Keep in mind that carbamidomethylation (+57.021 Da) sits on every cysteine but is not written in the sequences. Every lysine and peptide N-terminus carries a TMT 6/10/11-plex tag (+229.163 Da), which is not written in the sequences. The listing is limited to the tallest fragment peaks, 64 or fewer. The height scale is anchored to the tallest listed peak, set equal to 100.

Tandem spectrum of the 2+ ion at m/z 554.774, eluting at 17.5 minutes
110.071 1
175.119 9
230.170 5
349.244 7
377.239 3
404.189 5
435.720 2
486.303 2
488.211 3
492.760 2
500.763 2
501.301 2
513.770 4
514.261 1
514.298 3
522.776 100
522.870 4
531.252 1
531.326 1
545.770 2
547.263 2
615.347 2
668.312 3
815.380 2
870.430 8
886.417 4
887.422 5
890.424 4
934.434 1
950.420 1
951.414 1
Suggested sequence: FHTM[Oxidation]GDR, 98%
Molecular formula: C44[13C]4H74N13[15N]O14S
Matched intensity: 76%
Bond coverage: 4 of 6
Source protein: Inter-alpha-trypsin inhibitor heavy chain 4 (ITIH4, A0ABI7XZM6)
Organism: Felis catus
Measured neutral mass: 1107.533 Da
Stretches of unproven order: M4-D6
Ion assignments:
* 110.071 = imm H
* 175.119 = y(1)
* 230.170 = intact tag
* 349.244 = a(1)
* 377.239 = b(1)
* 486.303 = a(2)
* 514.298 = b(2)
* 522.776 = parent-CH4SO++
* 531.252 = y(5)-CH4SO
* 545.770 = parent-H2O++
* 615.347 = b(3)
* 668.312 = y(6)-CH4SO
* 870.430 = b(6)-CH4SO
* 934.434 = b(6)

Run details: In terms of species, the sample is from Felis catus. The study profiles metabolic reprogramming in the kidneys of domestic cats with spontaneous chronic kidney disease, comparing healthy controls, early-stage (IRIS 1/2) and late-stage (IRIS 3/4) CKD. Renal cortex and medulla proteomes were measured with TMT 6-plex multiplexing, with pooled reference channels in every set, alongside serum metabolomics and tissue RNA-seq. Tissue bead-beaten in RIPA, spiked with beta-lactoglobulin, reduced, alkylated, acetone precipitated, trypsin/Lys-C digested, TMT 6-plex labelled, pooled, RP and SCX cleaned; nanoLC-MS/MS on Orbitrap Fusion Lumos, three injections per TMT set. Sample conditions: material: kidney medulla. Digestion protease: trypsin. Acquisition was done on Orbitrap Fusion Lumos.